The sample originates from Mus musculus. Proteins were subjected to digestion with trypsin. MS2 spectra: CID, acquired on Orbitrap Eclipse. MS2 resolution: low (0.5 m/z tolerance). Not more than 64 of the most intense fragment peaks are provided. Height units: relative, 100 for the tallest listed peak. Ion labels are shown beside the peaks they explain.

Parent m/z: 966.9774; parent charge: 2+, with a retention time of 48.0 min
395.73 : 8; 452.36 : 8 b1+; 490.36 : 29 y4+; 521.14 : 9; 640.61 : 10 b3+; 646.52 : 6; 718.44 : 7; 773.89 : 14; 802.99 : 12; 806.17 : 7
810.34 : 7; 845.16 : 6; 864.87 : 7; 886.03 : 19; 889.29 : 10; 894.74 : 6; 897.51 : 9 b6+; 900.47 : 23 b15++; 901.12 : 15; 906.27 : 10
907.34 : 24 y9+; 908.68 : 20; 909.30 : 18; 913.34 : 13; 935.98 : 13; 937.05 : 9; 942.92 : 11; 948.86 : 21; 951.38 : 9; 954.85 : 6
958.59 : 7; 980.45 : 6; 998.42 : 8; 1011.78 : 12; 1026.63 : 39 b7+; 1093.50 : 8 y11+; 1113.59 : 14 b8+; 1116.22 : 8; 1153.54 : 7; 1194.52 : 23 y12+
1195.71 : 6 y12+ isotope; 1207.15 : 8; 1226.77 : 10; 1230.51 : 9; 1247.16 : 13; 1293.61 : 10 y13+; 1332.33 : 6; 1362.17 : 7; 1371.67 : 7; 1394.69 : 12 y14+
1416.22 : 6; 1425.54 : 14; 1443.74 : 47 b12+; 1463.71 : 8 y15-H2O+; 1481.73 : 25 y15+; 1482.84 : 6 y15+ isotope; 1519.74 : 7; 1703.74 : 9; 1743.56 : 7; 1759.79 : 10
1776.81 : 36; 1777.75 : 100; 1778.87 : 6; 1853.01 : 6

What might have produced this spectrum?
[TMTpro]-FSTVTGESGSADTVRD (firm, 99%)